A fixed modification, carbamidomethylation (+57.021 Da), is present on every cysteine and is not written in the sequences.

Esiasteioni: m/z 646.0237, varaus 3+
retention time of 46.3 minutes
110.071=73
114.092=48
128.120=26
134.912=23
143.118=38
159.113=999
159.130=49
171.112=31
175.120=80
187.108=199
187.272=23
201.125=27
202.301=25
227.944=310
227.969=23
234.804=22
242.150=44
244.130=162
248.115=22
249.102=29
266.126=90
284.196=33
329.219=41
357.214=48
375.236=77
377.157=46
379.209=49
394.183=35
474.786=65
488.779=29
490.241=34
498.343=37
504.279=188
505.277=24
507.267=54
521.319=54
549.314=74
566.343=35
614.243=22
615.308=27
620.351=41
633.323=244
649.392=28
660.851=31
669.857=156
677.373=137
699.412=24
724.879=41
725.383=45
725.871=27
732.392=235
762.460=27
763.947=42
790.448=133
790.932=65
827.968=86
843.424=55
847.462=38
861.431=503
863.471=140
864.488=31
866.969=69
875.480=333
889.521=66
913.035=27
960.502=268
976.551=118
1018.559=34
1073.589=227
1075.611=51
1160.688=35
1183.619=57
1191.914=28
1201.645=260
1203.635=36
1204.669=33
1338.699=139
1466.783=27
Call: SVGLLQHQLVEVEETVR [0.99]
Calculated monoisotopic mass: 1935.0425 Da; Bonds covered: 14 of 16; Precursor neutral mass: 1935.049 Da; Order not fixed by the main ion series: S1-V2, T15-V16
Matched peaks: 175.120 is y1 +R, 375.236 is y3 +TV, 504.279 is y4 +E, 633.323 is y5 +E, 732.392 is y6 +V, 861.431 is y7 +E, 960.502 is y8 +V, 1073.589 is y9 +L, 1201.645 is y10 +Q, 1338.699 is y11 +H, 669.857 is y11^2, 1466.783 is y12 +Q, 875.480 is y15^2 +GLL, 187.108 is b2 +SV, 244.130 is b3 +G, 357.214 is b4 +L, 863.471 is b8, 976.551 is b9 +L, 488.779 is b9^2, 1075.611 is b10 +V, 1204.669 is b11 +E, 615.308 is y5-H2O, 843.424 is y7-H2O, 1183.619 is y10-H2O, 660.851 is y11-H2O^2, 724.879 is y12-H2O^2, 866.969 is y15-NH3^2, 159.113 is a2, 329.219 is a4, 143.118 is int. GL-CO, 171.112 is int. GL, 201.125 is int. TV, 242.150 is int. LQ, 266.126 is int. QH, 284.196 is int. GLL, 379.209 is int. LQH, 394.183 is int. QHQ, 507.267 is int. LQHQ, 110.071 is immonium H, 725.383 is y12-H2O^2 iso1

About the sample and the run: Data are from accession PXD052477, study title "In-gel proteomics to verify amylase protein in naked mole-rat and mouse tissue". Organisms in this study: Mus musculus and Heterocephalus glaber. The sample: extract: in-gel tryptic digest. Enzymatic digestion was performed using trypsin. The instrument was Orbitrap Exploris 480, and the fragmentation method was HCD.